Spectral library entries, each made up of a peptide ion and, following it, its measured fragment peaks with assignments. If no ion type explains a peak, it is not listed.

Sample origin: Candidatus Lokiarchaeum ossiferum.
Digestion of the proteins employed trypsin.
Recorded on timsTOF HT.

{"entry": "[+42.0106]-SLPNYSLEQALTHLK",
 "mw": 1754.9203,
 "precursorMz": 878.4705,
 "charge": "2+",
 "MZ": [260.1917, 397.2521, 454.2263, 498.3077, 611.3907, 617.2984, 682.4196, 704.3286, 708.8748, 748.3970, 748.8835, 748.9009, 757.4008, 757.9066, 799.3937, 800.3870, 805.4269, 810.4855, 813.9460, 814.4538, 817.4122, 869.4681, 869.9536, 939.5261, 946.4348, 1052.5944, 1139.6475, 1399.7086],
 "rel": [4, 8, 5, 12, 4, 4, 4, 5, 4, 4, 13, 6, 94, 100, 5, 6, 4, 4, 3, 6, 3, 3, 6, 16, 5, 4, 30, 3],
 "annotation": ["y2", "y3", "b4", "y4", "y5", "b5", "y6", "b6", "y12²⁺", "y13-H2O²⁺", "b13²⁺", "y13-H2O²⁺ isotope", "y13²⁺", "y13²⁺ isotope", "b7-H2O", "b7-NH3", "b14²⁺", "y7", "y14²⁺", "y14²⁺ isotope", "b7", "parent-H2O²⁺", "parent-NH3²⁺", "y8", "b8", "y9", "y10", "y12-NH3"]}
Reliability: 99%